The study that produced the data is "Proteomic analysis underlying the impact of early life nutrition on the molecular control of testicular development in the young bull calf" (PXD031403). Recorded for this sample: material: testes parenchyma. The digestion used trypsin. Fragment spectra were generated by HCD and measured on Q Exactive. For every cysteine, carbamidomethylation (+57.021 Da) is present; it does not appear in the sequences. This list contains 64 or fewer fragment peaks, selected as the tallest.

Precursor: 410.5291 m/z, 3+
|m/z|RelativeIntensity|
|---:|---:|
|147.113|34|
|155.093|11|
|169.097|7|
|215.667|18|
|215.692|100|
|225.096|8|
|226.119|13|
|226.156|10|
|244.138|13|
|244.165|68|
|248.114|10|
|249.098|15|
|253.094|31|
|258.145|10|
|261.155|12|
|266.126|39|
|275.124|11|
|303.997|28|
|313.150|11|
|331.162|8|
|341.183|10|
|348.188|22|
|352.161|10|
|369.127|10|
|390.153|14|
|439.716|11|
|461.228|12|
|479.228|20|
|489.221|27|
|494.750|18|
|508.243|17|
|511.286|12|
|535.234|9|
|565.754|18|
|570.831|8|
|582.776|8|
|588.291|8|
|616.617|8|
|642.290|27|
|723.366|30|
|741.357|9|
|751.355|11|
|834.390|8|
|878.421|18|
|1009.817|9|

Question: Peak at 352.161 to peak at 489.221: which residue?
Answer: The gap amounts to 137.060; the matching residue is histidine (H) at residue mass 137.059.

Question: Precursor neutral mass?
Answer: Subtract 1.00728 from the m/z and multiply the result by 3: 1228.565 Da.

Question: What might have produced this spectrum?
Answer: VDHHVYMSNK - confident, 99%

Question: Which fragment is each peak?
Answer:
- y1, 147.113
- y5, 642.290
- b4, 489.221
- y3, 348.188
- y4, 479.228
- y9(2+), 565.754
- y7, 878.421
- y8(2+), 508.243
- internal DHH, 390.153
- a4, 461.228
- y2, 261.155
- b6, 751.355
- y7(2+), 439.716
- b3, 352.161
- y6, 741.357
- b5, 588.291
- y3-NH3, 331.162